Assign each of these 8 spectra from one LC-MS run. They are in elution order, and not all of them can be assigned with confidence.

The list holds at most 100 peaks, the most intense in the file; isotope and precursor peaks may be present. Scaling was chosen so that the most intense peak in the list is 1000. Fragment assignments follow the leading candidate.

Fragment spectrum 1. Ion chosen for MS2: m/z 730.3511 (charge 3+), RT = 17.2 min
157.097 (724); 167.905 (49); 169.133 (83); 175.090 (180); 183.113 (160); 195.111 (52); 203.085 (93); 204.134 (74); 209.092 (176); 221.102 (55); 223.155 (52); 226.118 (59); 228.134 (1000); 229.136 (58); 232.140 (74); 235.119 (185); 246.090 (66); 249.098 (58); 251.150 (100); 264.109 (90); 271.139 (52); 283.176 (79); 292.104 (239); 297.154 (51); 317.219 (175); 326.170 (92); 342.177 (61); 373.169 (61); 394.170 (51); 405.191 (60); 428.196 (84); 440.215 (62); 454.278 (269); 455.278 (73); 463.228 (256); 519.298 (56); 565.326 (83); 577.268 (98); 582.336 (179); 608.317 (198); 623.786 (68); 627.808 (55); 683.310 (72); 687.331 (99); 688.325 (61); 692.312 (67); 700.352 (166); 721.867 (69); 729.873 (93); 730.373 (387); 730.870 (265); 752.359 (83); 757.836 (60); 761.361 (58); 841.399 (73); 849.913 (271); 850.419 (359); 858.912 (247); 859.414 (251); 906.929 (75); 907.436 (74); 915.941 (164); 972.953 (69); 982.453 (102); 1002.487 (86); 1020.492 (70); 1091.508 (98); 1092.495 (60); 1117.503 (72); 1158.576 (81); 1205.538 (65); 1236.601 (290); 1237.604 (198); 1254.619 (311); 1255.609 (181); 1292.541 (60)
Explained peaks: 157.097 (b2), 175.090 (AM-CO internal), 203.085 (AM internal), 204.134 (y2), 223.155 (HI-CO internal), 228.134 (b3), 229.136 (b3 M+1), 235.119 (HP internal), 246.090 (MN internal), 251.150 (HI internal), 317.219 (y3), 326.170 (PVE internal), 440.215 (NPVE internal), 454.278 (y4), 455.278 (y4 M+1), 463.228 (PVEH internal), 582.336 (y5), 627.808 (y12++), 849.913 (y16-H2O++), 850.419 (y16-H2O++ M+1), 858.912 (y16++), 859.414 (y16++ M+1), 906.929 (y17-H2O++), 907.436 (y17-H2O++ M+1), 915.941 (y17++), 972.953 (y18-NH3++), 1020.492 (y10), 1254.619 (y12)
ID: GVAMNPVEHPHGGGNH(ox)QHIGK
Estimated confidence: moderate, 65%
Observed mass: 2188.031 Da

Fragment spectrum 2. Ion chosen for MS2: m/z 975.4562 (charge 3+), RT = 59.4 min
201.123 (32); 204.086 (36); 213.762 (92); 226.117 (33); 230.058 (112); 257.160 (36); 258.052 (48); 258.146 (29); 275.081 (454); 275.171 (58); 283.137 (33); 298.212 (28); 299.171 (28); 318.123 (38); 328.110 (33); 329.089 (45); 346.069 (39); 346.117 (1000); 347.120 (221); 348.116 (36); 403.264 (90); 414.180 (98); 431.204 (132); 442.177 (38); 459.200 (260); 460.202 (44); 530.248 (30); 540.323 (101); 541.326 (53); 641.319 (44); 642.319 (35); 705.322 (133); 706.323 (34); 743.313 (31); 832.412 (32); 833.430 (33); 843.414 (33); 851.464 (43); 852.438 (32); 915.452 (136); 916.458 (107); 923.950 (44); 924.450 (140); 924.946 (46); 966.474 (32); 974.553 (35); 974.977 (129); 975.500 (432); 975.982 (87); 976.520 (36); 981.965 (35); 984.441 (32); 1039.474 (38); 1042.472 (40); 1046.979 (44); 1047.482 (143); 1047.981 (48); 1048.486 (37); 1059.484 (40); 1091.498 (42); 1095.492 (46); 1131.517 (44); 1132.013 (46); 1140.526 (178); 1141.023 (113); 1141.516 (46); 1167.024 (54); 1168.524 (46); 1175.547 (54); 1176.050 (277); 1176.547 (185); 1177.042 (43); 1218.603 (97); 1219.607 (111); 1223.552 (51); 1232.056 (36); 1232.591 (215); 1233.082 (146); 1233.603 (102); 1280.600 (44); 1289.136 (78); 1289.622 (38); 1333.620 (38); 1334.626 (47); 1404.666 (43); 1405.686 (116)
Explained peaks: 257.160 (y2-H2O), 258.052 (b2-NH3), 258.146 (y2-NH3), 275.081 (b2), 275.171 (y2), 298.212 (AII internal), 299.171 (NAI internal), 318.123 (a3), 328.110 (b3-H2O), 329.089 (b3-NH3), 346.117 (b3), 347.120 (b3 M+1), 403.264 (y3), 431.204 (a4), 442.177 (b4-NH3), 459.200 (b4), 460.202 (b4 M+1), 540.323 (y4), 541.326 (y4 M+1), 915.452 (y15-H2O++), 924.450 (y15++), 924.946 (y15++ M+1), 981.965 (y16++), 1047.482 (y17++), 1047.981 (y17++ M+1), 1048.486 (y17++ M+2), 1131.517 (y18-H2O++), 1132.013 (y18-H2O++ M+1), 1140.526 (y18++), 1141.023 (y18++ M+1), 1141.516 (y18++ M+2), 1167.024 (y19-H2O++), 1176.050 (y19++), 1176.547 (y19++ M+1), 1177.042 (y19++ M+2), 1218.603 (y9), 1219.607 (y9 M+1), 1223.552 (y20-H2O++), 1232.591 (y20++), 1233.082 (y20++ M+1), 1280.600 (y21-NH3++), 1289.136 (y21++), 1333.620 (y10), 1334.626 (y10 M+1), 1404.666 (y11)
ID: C(cam)NAIIAWMDSN(deam)QLADKEEYEHKQK picked at isotope +2
Estimated confidence: moderate, 65%
Close rivals: C(cam)NAIIAWMDSNQ(deam)LADKEEYEHKQK picked at isotope +2 [very low, 20%]; C(cam)NAIIAWMDSNQLADKEEYEHKQK picked at isotope +3 [very low, 5%]
Source protein: Heat shock protein 70 (DPMN_076442, A0A9D3YMD1); Location: 57-80; Observed mass: 2923.347 Da (M+2 peak)

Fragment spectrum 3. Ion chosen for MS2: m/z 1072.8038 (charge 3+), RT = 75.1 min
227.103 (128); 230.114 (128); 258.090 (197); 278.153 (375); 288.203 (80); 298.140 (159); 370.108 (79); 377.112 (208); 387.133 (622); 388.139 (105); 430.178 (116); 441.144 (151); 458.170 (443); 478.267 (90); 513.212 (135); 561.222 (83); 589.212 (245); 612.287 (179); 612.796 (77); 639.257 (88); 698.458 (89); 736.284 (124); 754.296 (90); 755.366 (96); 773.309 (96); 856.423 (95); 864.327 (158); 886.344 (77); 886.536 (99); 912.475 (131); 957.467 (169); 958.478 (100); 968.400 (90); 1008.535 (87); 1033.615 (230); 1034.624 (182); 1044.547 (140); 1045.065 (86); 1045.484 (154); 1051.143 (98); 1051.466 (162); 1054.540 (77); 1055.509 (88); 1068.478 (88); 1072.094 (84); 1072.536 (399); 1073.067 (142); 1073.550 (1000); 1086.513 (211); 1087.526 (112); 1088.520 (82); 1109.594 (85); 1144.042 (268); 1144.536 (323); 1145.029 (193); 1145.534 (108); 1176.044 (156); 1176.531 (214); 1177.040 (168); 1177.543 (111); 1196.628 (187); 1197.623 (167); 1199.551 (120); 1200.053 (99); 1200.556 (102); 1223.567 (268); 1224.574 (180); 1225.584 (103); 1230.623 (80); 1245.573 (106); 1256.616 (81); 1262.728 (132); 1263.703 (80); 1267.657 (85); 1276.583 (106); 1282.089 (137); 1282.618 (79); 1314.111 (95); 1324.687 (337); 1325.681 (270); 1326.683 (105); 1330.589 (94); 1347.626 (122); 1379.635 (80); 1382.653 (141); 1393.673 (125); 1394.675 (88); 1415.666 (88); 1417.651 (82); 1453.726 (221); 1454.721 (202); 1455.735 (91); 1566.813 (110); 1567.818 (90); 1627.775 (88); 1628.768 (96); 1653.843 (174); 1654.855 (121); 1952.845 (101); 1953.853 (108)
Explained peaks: 258.090 (b2), 278.153 (y2), 298.140 (PEA internal), 387.133 (b3), 388.139 (b3 M+1), 430.178 (a4), 458.170 (b4), 478.267 (y4), 589.212 (b5), 736.284 (b6), 864.327 (b7), 1051.143 (p-CH4SO+++), 1176.531 (y21++), 1177.040 (y21++ M+1), 1177.543 (y21++ M+2), 1314.111 (y23++), 1379.635 (y24++), 1952.845 (b18-NH3), 1953.853 (b18-NH3 M+1)
ID: C(cam)PEAMFQPSFLGM(ox)ESAGIHETTYHSIMK picked at isotope +1
Estimated confidence: high, 85%
PTMs: carbamidomethylation on C1 and oxidation on M13; Monoisotopic mass: 3214.4232 Da; Share of listed intensity explained: 24%; Bonds covered: 8 of 27; Source protein: Actin (DPMN_090914, A0A9D4L0N4); Location: 258-285; Observed mass: 3215.390 Da (M+1 peak)

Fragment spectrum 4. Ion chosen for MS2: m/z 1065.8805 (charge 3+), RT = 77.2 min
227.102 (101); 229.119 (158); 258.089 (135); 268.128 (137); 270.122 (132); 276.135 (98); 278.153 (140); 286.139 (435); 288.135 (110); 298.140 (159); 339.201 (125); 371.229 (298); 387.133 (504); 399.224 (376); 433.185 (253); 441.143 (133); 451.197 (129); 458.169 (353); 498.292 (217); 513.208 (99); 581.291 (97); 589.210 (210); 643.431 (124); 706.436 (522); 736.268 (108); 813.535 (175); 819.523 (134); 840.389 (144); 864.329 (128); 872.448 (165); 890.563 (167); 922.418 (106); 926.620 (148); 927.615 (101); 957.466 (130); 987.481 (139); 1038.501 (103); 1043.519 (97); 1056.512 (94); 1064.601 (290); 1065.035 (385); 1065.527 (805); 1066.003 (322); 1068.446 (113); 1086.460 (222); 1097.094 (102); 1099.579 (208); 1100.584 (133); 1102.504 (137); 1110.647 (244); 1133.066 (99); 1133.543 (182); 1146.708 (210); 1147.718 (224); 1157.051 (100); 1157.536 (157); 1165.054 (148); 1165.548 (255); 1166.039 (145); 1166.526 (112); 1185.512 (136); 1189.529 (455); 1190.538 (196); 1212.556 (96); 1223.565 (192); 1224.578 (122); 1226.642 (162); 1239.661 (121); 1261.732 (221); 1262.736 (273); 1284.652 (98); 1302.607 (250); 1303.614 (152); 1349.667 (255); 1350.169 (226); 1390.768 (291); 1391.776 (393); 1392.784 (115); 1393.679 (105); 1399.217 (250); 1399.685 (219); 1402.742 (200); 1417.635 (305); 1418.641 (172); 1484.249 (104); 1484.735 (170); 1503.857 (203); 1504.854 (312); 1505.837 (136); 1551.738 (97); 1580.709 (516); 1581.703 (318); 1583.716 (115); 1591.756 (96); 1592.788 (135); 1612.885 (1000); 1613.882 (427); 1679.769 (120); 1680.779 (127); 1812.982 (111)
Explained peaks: 229.119 (b2), 268.128 (b3-H2O), 286.139 (b3), 371.229 (a4), 399.224 (b4), 498.292 (b5), 706.436 (y6), 819.523 (y7), 890.563 (y8), 1097.094 (y20++), 1110.647 (y10), 1226.642 (y23++), 1239.661 (y11), 1349.667 (y25++), 1350.169 (y25++ M+1), 1399.217 (y26++), 1402.742 (y12), 1484.249 (y28++), 1583.716 (b16), 1612.885 (y14), 1613.882 (y14 M+1), 1812.982 (y16)
ID: (+26)-TTGIVMDSGDGVSHTVPIYEGYALPHAILR
Estimated confidence: high, 85%
PTMs: an acetaldehyde adduct on the N-terminus; Monoisotopic mass: 3194.6070 Da; Error: +4.0 ppm; Share of listed intensity explained: 28%; Bonds covered: 14 of 29; Observed mass: 3194.620 Da

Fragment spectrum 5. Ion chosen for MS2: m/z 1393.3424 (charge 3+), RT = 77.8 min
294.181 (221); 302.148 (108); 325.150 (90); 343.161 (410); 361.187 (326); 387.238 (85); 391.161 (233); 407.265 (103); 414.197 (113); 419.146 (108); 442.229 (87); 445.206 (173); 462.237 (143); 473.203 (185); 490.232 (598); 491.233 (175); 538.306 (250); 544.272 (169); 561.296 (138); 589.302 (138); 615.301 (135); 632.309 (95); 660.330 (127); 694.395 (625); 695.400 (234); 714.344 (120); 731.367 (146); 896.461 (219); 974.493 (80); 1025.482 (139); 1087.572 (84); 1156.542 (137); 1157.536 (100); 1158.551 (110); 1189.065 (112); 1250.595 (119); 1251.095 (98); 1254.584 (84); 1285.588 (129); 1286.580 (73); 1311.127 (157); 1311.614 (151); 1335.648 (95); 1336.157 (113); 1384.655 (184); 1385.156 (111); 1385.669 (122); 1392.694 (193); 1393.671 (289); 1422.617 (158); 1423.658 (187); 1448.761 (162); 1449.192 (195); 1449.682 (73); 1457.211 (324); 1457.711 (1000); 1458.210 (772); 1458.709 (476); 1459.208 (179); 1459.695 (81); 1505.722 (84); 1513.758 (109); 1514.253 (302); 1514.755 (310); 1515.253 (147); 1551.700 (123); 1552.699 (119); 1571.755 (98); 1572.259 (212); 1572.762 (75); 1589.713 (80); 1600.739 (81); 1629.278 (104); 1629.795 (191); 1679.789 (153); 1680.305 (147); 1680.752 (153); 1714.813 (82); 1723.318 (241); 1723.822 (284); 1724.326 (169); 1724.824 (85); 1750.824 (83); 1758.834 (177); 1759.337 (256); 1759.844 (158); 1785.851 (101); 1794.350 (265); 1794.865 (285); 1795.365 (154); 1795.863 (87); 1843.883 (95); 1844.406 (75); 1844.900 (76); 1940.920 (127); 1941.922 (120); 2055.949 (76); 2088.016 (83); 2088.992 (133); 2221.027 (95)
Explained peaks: 294.181 (y2), 302.148 (PFG internal), 325.150 (NEV-H2O internal), 343.161 (NEV internal), 361.187 (b3), 391.161 (FNE internal), 407.265 (y3), 414.197 (NEVA internal), 462.237 (a4), 473.203 (b4-NH3), 490.232 (b4), 491.233 (b4 M+1), 538.306 (y4), 589.302 (b5), 660.330 (b6), 694.395 (y6), 695.400 (y6 M+1), 714.344 (b7-NH3), 731.367 (b7), 896.461 (y8), 1025.482 (y9), 1156.542 (y10), 1157.536 (y10 M+1), 1250.595 (y21++), 1251.095 (y21++ M+1), 1285.588 (y11), 1335.648 (y23++), 1336.157 (y23++ M+1), 1422.617 (y12), 1449.192 (y25-NH3++), 1449.682 (y25-NH3++ M+1), 1457.711 (y25++), 1458.210 (y25++ M+1), 1458.709 (y25++ M+2), 1459.208 (y25++ M+3), 1505.722 (y26-NH3++), 1514.253 (y26++), 1514.755 (y26++ M+1), 1515.253 (y26++ M+2), 1551.700 (y13), 1552.699 (y13 M+1), 1571.755 (y27++), 1572.259 (y27++ M+1), 1572.762 (y27++ M+2), 1629.278 (y28++), 1679.789 (y14), 1714.813 (y30-NH3++), 1723.318 (y30++), 1723.822 (y30++ M+1), 1724.326 (y30++ M+2), 1724.824 (y30++ M+3), 1758.834 (y31++), 1759.337 (y31++ M+1), 1759.844 (y31++ M+2), 1785.851 (y32-NH3++), 1794.350 (y32++), 1794.865 (y32++ M+1), 1795.365 (y32++ M+2), 1795.863 (y32++ M+3), 1843.883 (y33++)
ID: VFNEVAASTDDIPFGITTN(deam)KDLFKEHEMESDGVMLFK picked at isotope +2
Estimated confidence: high, 90%
PTMs: deamidation on N19; Monoisotopic mass: 4174.9755 Da; Share of listed intensity explained: 71%; Bonds covered: 22 of 36; Source protein: Protein disulfide-isomerase (DPMN_032325, A0A9D4M3R1); Location: 168-204; Observed mass: 4177.005 Da (M+2 peak)

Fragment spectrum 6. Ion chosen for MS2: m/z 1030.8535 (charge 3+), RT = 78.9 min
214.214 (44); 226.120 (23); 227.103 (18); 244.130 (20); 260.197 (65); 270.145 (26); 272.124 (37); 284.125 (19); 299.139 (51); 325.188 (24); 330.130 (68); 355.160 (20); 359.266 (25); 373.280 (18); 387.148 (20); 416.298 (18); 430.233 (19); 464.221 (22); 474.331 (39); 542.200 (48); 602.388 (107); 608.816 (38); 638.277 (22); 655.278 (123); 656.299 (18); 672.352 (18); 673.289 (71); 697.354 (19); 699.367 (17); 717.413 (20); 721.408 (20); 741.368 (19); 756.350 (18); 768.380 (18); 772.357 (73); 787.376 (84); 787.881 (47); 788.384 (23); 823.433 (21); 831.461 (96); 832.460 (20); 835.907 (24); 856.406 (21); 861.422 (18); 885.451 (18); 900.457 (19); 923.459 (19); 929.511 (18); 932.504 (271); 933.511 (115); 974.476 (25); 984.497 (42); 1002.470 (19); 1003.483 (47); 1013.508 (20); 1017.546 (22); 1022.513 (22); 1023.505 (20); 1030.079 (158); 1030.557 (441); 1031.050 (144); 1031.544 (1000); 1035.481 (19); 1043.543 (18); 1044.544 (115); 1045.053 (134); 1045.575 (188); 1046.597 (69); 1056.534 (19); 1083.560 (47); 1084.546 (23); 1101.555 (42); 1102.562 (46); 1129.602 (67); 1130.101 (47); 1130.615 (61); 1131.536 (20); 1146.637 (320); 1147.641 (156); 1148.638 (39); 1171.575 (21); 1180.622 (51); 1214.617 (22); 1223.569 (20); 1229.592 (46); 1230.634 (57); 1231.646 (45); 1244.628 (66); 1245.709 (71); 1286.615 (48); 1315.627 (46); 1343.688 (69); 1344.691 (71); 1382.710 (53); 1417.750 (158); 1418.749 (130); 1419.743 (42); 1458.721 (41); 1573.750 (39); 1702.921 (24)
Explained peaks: 227.103 (PE internal), 244.130 (DK internal), 260.197 (y2), 270.145 (b3-H2O), 272.124 (DVG internal), 284.125 (GPE internal), 330.130 (VDD internal), 373.280 (y3), 387.148 (DDVG internal), 430.233 (TITN internal), 474.331 (y4), 602.388 (y6), 672.352 (b13++), 717.413 (y7), 741.368 (b8), 787.376 (b15++), 787.881 (b15++ M+1), 788.384 (b15++ M+2), 831.461 (y8), 832.460 (y8 M+1), 856.406 (b9), 923.459 (y18++), 932.504 (y9), 933.511 (y9 M+1), 984.497 (b10), 1044.544 (y20-H2O++), 1045.053 (y20-H2O++ M+1), 1045.575 (y10), 1129.602 (y11-NH3), 1130.615 (y11-NH3 M+1), 1131.536 (b11), 1146.637 (y11), 1147.641 (y11 M+1), 1148.638 (y11 M+2), 1180.622 (b12-CH4SO), 1244.628 (b12), 1245.709 (y12), 1343.688 (b13), 1344.691 (b13 M+1), 1417.750 (y14), 1418.749 (y14 M+1), 1419.743 (y14 M+2), 1458.721 (b14), 1573.750 (b15)
ID: SSLGPEGLDKM(ox)LVDDVGDVTITNDGATILK picked at isotope +1
Estimated confidence: very high, 99%
PTMs: oxidation on M11; Monoisotopic mass: 3088.5486 Da; Share of listed intensity explained: 47%; Bonds covered: 19 of 29; Source protein: T-complex protein 1 subunit alpha (DPMN_102628, A0A9D4LJC9); Location: 37-66; Observed mass: 3089.539 Da (M+1 peak)

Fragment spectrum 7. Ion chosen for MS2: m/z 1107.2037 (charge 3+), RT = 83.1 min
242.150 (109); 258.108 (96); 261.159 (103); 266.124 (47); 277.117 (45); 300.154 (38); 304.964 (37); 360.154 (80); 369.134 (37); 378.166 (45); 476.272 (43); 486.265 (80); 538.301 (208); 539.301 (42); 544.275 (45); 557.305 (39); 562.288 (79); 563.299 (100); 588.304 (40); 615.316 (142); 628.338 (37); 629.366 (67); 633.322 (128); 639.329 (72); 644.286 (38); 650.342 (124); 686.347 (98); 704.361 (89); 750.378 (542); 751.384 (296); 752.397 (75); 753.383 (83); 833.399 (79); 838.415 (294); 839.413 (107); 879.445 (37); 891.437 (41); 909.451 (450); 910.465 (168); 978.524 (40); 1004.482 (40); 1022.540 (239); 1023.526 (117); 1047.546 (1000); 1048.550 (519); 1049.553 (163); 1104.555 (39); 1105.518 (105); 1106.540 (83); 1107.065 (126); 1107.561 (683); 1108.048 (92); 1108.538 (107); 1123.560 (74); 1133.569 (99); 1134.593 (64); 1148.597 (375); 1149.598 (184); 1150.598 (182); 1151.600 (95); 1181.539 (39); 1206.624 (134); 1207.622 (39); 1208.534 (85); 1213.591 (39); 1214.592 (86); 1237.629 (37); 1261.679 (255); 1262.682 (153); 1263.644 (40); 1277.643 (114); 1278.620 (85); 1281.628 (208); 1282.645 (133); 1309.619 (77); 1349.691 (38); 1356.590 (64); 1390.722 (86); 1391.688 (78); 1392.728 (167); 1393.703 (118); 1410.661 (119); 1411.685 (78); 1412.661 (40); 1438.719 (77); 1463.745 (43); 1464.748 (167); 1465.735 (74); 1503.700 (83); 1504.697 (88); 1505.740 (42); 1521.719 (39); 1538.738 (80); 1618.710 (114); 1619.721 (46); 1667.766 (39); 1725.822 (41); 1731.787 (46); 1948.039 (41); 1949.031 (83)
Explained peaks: 300.154 (ALD internal), 476.272 (y4), 486.265 (b4), 563.299 (y5), 639.329 (b10++), 650.342 (y6), 753.383 (b12++), 838.415 (y8), 839.413 (y8 M+1), 891.437 (b14++), 909.451 (y9), 1022.540 (y10), 1133.569 (y11-NH3), 1206.624 (b9), 1207.622 (b9 M+1), 1263.644 (y12-H2O), 1277.643 (b10), 1281.628 (y12), 1390.722 (b11), 1410.661 (y13), 1505.740 (b12), 1521.719 (y14-NH3), 1538.738 (y14), 1667.766 (y15)
ID: DIKEK(cam)LC(cam)YVALDFEQEMQIASTSSSLEK
Estimated confidence: very low, 35%
Close rivals: DIK(cam)EKLC(cam)YVALDFEQEMQIASTSSSLEK [very low, 35%]
Observed mass: 3318.589 Da

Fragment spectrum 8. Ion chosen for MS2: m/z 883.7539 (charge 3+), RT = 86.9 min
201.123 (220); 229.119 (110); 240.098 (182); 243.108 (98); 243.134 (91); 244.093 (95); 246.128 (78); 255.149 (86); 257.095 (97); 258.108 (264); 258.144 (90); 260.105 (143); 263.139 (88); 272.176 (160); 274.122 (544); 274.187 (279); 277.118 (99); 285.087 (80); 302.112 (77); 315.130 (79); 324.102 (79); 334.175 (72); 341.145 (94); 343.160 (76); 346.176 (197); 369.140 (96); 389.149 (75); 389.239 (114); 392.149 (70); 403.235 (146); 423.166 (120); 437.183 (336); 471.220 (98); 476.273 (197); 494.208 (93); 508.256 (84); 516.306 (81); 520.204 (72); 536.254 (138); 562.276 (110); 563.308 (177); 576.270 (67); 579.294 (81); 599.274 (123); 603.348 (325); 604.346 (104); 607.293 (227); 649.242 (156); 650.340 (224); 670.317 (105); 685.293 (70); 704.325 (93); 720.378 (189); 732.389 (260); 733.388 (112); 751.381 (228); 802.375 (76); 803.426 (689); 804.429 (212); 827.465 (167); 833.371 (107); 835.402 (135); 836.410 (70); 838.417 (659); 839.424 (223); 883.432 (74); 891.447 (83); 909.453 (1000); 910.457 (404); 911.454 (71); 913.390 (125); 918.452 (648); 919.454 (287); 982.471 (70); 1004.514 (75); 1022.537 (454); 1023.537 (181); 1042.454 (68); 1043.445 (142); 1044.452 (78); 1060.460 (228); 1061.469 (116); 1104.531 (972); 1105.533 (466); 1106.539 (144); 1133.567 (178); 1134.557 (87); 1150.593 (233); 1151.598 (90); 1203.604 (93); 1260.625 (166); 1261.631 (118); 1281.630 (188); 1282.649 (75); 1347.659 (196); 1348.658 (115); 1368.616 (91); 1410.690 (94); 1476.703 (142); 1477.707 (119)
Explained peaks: 246.128 (a2), 258.144 (y2-H2O), 274.122 (b2), 334.175 (YVA internal), 389.149 (QEM internal), 389.239 (y3), 392.149 (DFE internal), 437.183 (b3), 476.273 (y4), 494.208 (C(cam)YVA internal), 508.256 (a4), 520.204 (DFEQ internal), 536.254 (b4), 563.308 (y5), 579.294 (a5), 607.293 (b5), 650.340 (y6), 720.378 (b6), 751.381 (y7), 835.402 (b7), 836.410 (b7 M+1), 838.417 (y8), 839.424 (y8 M+1), 891.447 (y9-H2O), 909.453 (y9), 910.457 (y9 M+1), 911.454 (y9 M+2), 982.471 (b8), 1022.537 (y10), 1023.537 (y10 M+1), 1133.567 (y11-NH3), 1150.593 (y11), 1151.598 (y11 M+1), 1281.630 (y12), 1368.616 (b11), 1410.690 (y13)
ID: LC(cam)YVALDFEQEMQIASTSSSLEK
Estimated confidence: high, 90%
PTMs: carbamidomethylation on C2; Monoisotopic mass: 2648.2350 Da; Error: +1.8 ppm; Share of listed intensity explained: 41%; Bonds covered: 18 of 22; Observed mass: 2648.240 Da

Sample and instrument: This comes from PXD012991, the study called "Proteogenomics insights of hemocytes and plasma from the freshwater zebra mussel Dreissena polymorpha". Sample: Dreissena polymorpha. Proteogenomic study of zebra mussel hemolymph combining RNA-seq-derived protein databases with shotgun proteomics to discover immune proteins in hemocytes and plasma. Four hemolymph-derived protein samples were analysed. Digestion enzyme: trypsin. Recorded on Q Exactive.